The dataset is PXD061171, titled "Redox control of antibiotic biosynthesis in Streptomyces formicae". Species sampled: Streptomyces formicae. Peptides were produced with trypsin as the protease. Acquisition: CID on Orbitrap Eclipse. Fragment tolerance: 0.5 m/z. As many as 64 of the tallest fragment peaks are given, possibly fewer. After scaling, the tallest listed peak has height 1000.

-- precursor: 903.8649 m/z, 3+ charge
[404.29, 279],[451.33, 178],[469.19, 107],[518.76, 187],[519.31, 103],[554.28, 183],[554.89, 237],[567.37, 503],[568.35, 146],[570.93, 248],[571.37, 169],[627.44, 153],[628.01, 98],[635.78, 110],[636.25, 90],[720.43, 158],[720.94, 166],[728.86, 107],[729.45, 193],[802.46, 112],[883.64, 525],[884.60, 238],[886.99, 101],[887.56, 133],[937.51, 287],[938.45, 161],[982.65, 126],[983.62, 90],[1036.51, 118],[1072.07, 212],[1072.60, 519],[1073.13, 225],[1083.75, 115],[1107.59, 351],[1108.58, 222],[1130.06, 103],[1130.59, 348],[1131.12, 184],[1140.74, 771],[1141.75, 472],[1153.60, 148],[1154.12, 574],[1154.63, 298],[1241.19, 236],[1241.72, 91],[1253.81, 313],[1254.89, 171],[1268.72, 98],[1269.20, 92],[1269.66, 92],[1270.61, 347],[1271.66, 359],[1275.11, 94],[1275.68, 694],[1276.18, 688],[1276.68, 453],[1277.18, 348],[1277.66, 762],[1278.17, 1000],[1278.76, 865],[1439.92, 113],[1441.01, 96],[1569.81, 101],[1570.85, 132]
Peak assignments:
m/z 451.33: y(1)
m/z 883.64: y(2)
m/z 982.65: y(3)
m/z 1083.75: y(4)
m/z 1140.74: y(5)
m/z 570.93: y(5)^2+
m/z 1253.81: y(6)
m/z 1439.92: y(7)
m/z 802.46: y(8)^2+
m/z 886.99: y(10)^2+
m/z 1072.60: y(14)^2+
m/z 1154.12: y(15)^2+
m/z 404.29: b(1)
m/z 567.37: b(2)
m/z 937.51: b(6)
m/z 1036.51: b(7)
m/z 1107.59: b(8)
m/z 554.28: b(8)^2+
m/z 1270.61: b(9)
m/z 635.78: b(9)^2+
m/z 728.86: b(10)^2+
m/z 1569.81: b(11)
m/z 1130.59: b(15)^2+
m/z 568.35: b(2) isotope
m/z 884.60: y(2) isotope
m/z 938.45: b(6) isotope
m/z 983.62: y(3) isotope
m/z 1108.58: b(8) isotope
m/z 1141.75: y(5) isotope
m/z 1254.89: y(6) isotope
m/z 1441.01: y(7) isotope
Peptide call: (+304.21)-VYPGTDVAYWIGTVK(+304.21)K(+304.21) (0.99)
Modifications: a TMTpro tag on the N-terminus, a TMTpro tag on K15 and a TMTpro tag on K16 | Molecular formula: C110[13C]21H204N22[15N]6O32 | Calculated monoisotopic mass: 2708.5723 Da | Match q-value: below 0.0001 | From protein: Uncharacterized protein (KY5_6404c, A0A291QIL1) | Position in protein: 96-111 | Neutral mass: 2708.573 Da | Order not fixed by the main ion series: P3-D6